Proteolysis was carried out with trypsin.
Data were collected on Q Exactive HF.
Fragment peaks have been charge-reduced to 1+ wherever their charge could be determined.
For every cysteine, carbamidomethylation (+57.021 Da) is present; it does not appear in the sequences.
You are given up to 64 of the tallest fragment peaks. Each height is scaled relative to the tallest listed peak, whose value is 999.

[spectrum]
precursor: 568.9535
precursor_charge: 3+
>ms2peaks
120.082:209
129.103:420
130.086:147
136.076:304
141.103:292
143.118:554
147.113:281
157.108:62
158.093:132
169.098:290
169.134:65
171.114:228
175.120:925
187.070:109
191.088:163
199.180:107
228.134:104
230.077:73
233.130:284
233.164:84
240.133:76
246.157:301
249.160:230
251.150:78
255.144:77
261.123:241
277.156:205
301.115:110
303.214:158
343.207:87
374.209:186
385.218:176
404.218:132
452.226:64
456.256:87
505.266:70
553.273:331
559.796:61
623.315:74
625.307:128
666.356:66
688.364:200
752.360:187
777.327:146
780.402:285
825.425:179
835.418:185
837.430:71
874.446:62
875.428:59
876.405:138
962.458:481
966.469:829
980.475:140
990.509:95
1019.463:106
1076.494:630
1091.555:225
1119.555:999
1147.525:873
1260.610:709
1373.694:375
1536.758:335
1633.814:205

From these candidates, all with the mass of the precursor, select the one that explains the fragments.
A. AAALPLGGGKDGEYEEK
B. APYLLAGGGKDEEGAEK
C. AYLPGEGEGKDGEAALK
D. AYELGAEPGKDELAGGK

Answer: B
Matched b and y ion counts: 2 for A, 11 for B, 3 for C and 3 for D.

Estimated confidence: almost certain, 99%
What each peak is: {"y1-H2O": 129.103, "y1-NH3": 130.086, "immonium Y": 136.076, "a2": 141.103, "y1": 147.113, "b2": 169.098, "internal PYL": 374.209, "y4": 404.218, "b10-NH3++": 456.256, "y7": 777.327, "y10": 1019.463, "y11": 1076.494, "y12": 1147.525, "y13": 1260.610, "y14": 1373.694, "y15": 1536.758, "y16": 1633.814}